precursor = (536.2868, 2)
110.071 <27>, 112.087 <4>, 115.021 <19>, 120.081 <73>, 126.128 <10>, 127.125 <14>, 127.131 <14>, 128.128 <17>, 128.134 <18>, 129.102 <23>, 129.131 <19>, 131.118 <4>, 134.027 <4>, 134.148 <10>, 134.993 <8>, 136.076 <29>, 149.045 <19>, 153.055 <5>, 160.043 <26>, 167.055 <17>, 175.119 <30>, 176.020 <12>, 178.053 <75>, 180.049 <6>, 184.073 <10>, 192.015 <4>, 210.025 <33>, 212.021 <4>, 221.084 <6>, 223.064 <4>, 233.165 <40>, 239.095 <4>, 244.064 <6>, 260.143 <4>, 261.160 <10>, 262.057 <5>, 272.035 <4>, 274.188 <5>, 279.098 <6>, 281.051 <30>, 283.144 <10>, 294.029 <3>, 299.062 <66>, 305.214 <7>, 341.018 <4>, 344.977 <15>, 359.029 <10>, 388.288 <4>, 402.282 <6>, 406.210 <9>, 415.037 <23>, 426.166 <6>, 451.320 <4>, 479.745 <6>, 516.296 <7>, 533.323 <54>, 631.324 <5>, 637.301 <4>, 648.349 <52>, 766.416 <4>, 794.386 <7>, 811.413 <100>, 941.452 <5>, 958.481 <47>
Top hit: IFYDMKVR
Confidence: 0.99
Lower-ranked matches: none
Elemental formula: C50H78N12O12S
Mass error: +0.7 ppm
Explained intensity: 45%
Organism: Mus musculus
Neutral mass: 1070.559 Da
Order not fixed by the main ion series: none
Fragment annotation:
175.119  y1
274.188  y2
402.282  y3
533.323  y4
648.349  y5
811.413  y6
406.210  y6^2
958.481  y7
479.745  y7^2
261.160  b2
516.296  y4-NH3
631.324  y5-NH3
794.386  y6-NH3
941.452  y7-NH3
233.165  a2
260.143  int MK
279.098  int YD
426.166  int FYD
112.087  Imm-R-NH3
120.081  Imm-F
136.076  Imm-Y

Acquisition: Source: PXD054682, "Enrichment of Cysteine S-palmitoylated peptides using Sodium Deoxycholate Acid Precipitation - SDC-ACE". Species in the dataset: Acyrthosiphon pisum and Mus musculus. The sample: material: tissue membrane protein fraction (pooled TMT mix of six tissues); tmt channels: kidney, heart, brain, liver, brown adipose tissue, white adipose tissue (2 replicates each), tissue mixture; extract: SDC-ACE enriched de-palmitoylated peptides; method: TMTpro labelling, high pH RP fractionation, Orbitrap Exploris 480, HCD; fraction: high pH fraction 02. Enzyme: trypsin. Dissociation method: HCD.